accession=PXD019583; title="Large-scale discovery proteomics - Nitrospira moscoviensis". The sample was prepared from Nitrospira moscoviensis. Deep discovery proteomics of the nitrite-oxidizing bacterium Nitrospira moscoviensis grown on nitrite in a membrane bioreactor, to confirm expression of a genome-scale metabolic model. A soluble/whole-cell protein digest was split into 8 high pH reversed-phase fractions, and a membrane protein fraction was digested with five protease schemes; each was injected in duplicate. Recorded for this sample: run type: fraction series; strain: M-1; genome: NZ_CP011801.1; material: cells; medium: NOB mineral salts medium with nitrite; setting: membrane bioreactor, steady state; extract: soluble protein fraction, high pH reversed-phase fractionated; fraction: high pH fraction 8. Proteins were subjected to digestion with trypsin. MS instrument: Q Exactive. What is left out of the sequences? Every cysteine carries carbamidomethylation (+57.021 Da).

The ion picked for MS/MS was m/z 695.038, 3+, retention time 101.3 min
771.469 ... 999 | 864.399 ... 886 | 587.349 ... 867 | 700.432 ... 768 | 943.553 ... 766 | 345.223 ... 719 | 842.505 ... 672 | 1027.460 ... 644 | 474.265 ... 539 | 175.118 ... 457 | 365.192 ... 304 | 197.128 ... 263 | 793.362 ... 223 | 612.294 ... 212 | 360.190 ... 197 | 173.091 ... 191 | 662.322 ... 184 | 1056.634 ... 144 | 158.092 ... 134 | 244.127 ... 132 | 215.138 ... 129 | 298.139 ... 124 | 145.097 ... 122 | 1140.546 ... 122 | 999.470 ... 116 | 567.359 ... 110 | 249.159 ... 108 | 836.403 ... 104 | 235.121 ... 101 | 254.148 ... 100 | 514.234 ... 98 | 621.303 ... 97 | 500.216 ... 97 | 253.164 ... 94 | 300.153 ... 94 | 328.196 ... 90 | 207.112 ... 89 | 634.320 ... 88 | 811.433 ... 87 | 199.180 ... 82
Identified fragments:
145.097: int TA-CO
158.092: y1-NH3
173.091: int TA
175.118: y1
197.128: int LT-H2O
215.138: int LT
244.127: int TAA
298.139: int PEA
300.153: int LEG
328.196: y3-NH3
345.223: y3
365.192: b3
474.265: y4
500.216: int PEAMA
514.234: b9++
587.349: y5
612.294: b11-H2O++
621.303: b11++
662.322: b6
700.432: y6
771.469: y7
793.362: b7
811.433: y15++
836.403: a8
842.505: y8
864.399: b8
943.553: y9
999.470: a9
1027.460: b9
1056.634: y10
1140.546: b10
Proposed peptides:
#1 LNHPEAMAYLTAAILEGIR [very high, 99%]
Molecular formula: C93H151N25O27S
Monoisotopic mass: 2082.0932 Da
Share of listed intensity explained: 91%
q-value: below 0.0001
From protein: Urease subunit gamma (ureA, A0A0K2G9N5)
Organism: Nitrospira moscoviensis
Stretches of unproven order: L1-H3, E5-A6, G17-I18